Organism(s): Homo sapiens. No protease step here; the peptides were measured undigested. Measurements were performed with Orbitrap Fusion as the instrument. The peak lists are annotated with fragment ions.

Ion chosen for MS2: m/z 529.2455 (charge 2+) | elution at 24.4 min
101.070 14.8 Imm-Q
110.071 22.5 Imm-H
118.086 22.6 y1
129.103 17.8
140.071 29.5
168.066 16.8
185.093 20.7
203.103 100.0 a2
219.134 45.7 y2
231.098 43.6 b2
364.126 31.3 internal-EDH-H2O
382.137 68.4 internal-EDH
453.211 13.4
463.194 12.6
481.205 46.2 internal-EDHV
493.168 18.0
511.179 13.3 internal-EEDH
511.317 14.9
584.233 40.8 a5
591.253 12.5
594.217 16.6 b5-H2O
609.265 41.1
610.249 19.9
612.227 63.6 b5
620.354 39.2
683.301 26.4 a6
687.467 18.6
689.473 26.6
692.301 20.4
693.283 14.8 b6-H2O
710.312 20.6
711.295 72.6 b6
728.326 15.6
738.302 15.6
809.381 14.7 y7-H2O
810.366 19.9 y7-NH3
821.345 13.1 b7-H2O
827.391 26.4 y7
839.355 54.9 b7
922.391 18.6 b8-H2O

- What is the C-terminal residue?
  Valine, symbol V.

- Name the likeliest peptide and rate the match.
  TEEDHVQTV (confident, 99%)

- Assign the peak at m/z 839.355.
  Identity of m/z 839.355: b7 - the first 7 residues (TEEDHVQ), charge 1+.